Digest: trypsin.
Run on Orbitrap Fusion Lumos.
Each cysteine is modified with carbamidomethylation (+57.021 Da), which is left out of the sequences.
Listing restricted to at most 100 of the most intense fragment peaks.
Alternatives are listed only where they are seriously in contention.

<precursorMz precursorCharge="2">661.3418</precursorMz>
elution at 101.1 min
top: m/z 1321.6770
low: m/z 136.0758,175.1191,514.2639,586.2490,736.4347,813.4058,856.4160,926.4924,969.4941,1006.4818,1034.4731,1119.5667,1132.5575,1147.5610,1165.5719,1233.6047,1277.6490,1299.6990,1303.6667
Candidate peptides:
1) ATYLDYLTALR with a sodium ion in place of a proton (+21.982 Da); the site is not settled: 40%
Precursor neutral mass: 1320.669 Da
Fragment assignments: 136.0758 is imm(Y); 175.1191 is y1; 586.2490 is b5; 736.4347 is y6; 856.4160 is y7-NH3; 969.4941 is y8-NH3; 1006.4818 is a9; 1034.4731 is b9; 1119.5667 is a10; 1132.5575 is y9-NH3; 1147.5610 is b10; 1233.6047 is y10-NH3; 1321.6770 is parent